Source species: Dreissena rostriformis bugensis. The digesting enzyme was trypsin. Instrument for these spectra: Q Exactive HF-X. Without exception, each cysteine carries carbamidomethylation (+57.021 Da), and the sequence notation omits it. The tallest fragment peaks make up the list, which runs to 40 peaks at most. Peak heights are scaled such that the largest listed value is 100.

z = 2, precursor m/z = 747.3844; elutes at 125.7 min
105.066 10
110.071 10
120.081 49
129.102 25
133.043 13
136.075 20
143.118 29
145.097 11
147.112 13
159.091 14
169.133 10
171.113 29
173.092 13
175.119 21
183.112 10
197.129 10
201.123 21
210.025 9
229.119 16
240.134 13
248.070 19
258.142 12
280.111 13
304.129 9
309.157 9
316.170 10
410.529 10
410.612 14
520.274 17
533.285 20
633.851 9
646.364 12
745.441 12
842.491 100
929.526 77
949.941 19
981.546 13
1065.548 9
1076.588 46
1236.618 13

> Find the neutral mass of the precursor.
First m/z − 1.00728, then × 2: 1492.754 Da.

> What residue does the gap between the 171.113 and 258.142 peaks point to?
The gap is 87.029, which matches serine (S), residue mass 87.032.

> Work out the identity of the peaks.
175.119 y1 +R | 533.285 y4 +NIM | 646.364 y5 +I | 745.441 y6 +V | 842.491 y7 +P | 929.526 y8 +S | 1076.588 y9 +F | 1236.618 y10 +C | 171.113 b2 +GL | 258.142 b3 +S | 240.134 b3-18 | 143.118 a2 | 169.133 internal-PV-28 | 183.112 internal-LS-18 | 197.129 internal-PV | 201.123 internal-LS | 248.070 internal-SC | 120.081 immonium F | 133.043 immonium C(cam)

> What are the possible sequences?
#1 GLSCFSPVINIMR	very strong, 99%

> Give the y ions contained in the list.
y1, y4, y5, y6, y7, y8, y9 and y10.

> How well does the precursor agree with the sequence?
A theoretical m/z of 747.3838 puts the error at +0.8 ppm.

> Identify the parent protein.
Fibronectin type III-like domain-containing protein (DPMN_050007, A0A9D4HLU8, Dreissena polymorpha), residues 134 to 146.